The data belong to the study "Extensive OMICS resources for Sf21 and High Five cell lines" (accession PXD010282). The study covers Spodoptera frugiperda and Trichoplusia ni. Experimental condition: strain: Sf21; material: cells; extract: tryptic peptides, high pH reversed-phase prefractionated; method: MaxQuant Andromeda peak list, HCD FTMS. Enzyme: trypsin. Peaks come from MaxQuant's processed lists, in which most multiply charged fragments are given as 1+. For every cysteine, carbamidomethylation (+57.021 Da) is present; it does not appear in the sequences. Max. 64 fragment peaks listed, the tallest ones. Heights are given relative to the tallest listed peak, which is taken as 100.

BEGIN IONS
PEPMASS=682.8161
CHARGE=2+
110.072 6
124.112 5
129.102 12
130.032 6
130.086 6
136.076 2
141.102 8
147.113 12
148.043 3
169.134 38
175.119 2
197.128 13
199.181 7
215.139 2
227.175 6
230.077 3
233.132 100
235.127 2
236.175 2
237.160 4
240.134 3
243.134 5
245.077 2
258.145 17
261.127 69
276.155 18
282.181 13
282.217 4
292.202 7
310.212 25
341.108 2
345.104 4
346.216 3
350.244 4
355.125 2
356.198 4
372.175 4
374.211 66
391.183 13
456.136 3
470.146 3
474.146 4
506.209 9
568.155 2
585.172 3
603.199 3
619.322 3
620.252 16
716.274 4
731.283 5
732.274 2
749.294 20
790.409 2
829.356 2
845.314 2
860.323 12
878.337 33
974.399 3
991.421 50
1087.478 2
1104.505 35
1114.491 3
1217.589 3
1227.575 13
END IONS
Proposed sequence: M(ox)LLLEENDDEK, confident
Modifications: oxidation on M1
Chemical formula: C56H93N13O24S
Intensity explained: 79%
Cleavages seen: 10 of 10
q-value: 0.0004
Assigned peaks: y1-18 129.10 | y1-17 130.09 | y1 147.11 | b2-64 197.13 | internal-LL-28 199.18 | internal-LE-28 215.14 | internal-LL 227.18 | internal-ND 230.08 | a2 233.13 | internal-LE 243.13 | internal-DE 245.08 | y2-18 258.15 | b2 261.13 | y2 276.16 | b3-64 310.21 | internal-NDD 345.10 | a3 346.22 | b3-18 356.20 | internal-LEE 372.18 | b3 374.21 | y3 391.18 | internal-ENDD 474.15 | y4 506.21 | y5 620.25 | y6-18 731.28 | y6-17 732.27 | y6 749.29 | y7-18 860.32 | y7 878.34 | y8-17 974.40 | y8 991.42 | y9-17 1087.48 | y9 1104.51 | y10 1217.59